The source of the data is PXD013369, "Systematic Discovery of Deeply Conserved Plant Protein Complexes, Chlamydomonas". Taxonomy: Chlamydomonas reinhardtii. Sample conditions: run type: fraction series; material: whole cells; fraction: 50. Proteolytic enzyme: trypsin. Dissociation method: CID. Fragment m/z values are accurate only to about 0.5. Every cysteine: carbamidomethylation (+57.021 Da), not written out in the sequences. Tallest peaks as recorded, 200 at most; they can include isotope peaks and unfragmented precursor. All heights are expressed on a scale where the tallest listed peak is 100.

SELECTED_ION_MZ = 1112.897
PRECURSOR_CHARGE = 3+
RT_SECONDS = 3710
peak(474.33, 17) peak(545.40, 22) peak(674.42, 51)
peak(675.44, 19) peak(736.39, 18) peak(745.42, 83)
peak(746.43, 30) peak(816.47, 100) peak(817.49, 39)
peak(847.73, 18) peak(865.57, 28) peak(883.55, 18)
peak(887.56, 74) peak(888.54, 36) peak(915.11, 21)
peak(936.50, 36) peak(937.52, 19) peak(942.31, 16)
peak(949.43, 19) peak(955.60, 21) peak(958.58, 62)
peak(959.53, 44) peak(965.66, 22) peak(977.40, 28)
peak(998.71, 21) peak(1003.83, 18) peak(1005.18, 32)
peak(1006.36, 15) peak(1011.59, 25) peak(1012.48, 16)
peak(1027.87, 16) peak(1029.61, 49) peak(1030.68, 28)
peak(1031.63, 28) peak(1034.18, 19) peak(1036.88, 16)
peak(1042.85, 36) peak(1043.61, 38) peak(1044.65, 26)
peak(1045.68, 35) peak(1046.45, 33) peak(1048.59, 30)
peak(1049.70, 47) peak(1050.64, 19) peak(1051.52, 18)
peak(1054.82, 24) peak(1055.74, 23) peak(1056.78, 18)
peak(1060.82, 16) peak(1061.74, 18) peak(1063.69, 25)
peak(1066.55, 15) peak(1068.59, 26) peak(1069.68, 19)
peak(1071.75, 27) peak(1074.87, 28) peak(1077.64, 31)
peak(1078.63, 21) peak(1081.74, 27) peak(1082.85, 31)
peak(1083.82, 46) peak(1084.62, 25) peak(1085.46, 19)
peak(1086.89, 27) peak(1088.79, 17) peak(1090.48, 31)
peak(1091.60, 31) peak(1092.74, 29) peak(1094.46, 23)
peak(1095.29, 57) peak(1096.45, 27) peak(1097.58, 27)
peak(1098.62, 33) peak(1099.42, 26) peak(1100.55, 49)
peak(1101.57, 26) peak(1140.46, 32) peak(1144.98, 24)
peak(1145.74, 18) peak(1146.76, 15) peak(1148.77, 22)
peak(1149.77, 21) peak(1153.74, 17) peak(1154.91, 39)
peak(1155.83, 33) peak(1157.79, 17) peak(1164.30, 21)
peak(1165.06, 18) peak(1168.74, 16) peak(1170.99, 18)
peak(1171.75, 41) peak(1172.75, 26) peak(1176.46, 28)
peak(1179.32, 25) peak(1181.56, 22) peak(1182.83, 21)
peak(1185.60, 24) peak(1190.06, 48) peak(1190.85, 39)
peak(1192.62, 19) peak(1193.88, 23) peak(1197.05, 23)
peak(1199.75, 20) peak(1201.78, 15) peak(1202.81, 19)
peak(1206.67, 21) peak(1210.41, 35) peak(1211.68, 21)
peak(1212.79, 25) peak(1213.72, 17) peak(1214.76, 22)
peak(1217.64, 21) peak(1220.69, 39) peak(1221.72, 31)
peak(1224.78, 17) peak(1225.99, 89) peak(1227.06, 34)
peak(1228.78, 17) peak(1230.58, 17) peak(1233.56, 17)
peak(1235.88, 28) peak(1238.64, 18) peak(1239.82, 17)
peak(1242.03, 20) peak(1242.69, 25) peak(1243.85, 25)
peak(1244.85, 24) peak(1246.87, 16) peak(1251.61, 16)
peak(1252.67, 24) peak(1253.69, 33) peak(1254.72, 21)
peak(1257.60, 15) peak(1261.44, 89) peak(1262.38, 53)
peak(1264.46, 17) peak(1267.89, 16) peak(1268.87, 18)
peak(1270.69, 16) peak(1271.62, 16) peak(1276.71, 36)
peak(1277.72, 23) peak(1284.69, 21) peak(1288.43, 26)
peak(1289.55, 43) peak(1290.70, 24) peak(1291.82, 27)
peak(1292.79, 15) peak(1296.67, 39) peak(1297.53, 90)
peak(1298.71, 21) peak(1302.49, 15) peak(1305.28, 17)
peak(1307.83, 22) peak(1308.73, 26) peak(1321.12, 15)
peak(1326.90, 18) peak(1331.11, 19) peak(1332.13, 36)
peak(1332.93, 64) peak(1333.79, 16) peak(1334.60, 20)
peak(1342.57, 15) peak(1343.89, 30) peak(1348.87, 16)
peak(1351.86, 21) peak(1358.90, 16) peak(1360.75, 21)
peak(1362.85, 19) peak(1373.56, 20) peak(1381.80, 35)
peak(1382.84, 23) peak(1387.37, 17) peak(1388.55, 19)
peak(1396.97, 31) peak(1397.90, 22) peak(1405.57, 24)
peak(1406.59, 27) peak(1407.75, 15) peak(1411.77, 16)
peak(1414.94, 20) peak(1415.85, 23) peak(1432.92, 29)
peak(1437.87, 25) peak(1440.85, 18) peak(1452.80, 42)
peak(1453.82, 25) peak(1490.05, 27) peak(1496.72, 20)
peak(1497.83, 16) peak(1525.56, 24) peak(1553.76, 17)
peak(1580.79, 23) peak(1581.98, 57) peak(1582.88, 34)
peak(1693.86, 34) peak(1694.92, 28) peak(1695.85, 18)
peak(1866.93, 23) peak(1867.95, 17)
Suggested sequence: ELAAVEAAQQELQAQLSADQAAAAAAAAEADALR
Certainty: 99%
Mods: none | Chemical formula: C139H230N42O53 | Explained intensity: 32% | Bond coverage: 21 of 33 | Protein match: Uncharacterized protein (CHLRE_07g336750v5, A0A2K3DKA0) | Protein positions: 2233-2266 | Species: Chlamydomonas reinhardtii
Annotated peaks:
y4: 474.33
y5: 545.40
y6: 674.42
y6+i: 675.44
y7: 745.42
y7+i: 746.43
y8: 816.47
y8+i: 817.49
b9: 883.55
y9: 887.56
y9+i: 888.54
y10: 958.58
y10+i: 959.53
b10: 1011.59
b10+i: 1012.48
y11: 1029.61
y11+i: 1030.68
y22^2: 1042.85
b21^2: 1083.82
y12: 1100.55
y12+i: 1101.57
b23^2: 1154.91
y13: 1171.75
y13+i: 1172.75
b24^2: 1190.06
b25^2: 1225.99
y14: 1242.69
y14+i: 1243.85
b12: 1253.69
b12+i: 1254.72
b26^2: 1261.44
y26^2: 1291.82
b27^2: 1296.67
b28^2: 1332.13
y28^2: 1362.85
b13: 1381.80
b13+i: 1382.84
b29^2: 1396.97
b14: 1452.80
b14+i: 1453.82
b15: 1580.79
b33^2: 1581.98
b16: 1693.86
b16+i: 1694.92